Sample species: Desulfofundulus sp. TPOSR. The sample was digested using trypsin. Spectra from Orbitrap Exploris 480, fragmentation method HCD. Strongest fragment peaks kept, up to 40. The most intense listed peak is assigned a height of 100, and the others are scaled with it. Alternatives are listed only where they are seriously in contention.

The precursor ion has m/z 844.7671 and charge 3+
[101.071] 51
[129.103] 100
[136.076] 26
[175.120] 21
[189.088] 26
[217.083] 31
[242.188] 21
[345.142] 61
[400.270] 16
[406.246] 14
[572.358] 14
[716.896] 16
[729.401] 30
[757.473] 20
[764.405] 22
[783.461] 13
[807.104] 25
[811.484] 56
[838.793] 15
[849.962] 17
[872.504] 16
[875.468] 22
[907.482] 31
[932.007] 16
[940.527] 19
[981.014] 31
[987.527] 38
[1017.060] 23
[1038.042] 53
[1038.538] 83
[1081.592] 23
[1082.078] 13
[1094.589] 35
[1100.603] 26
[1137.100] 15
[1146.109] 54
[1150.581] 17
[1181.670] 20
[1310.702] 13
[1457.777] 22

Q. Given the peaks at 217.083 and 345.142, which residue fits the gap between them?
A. That is a gap of 128.059, so it matches glutamine (Q) (residue mass 128.059).

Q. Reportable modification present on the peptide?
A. The answer is no.

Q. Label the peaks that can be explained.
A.
101.07	imm(Q)
175.12	y_1
189.09	a_2
217.08	b_2
345.14	b_3
400.27	y_3
406.25	y_7^2
729.40	y_13^2
811.48	y_7
849.96	y_15^2
907.48	y_16^2
940.53	y_8
981.01	y_17^2
1038.04	y_18^2
1038.54	y_18^2+i
1094.59	y_19^2
1181.67	y_11
1310.70	y_12
1457.78	y_13

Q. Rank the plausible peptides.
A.
1. SEQINFDQIFEGAIEPGKEPKR [firm]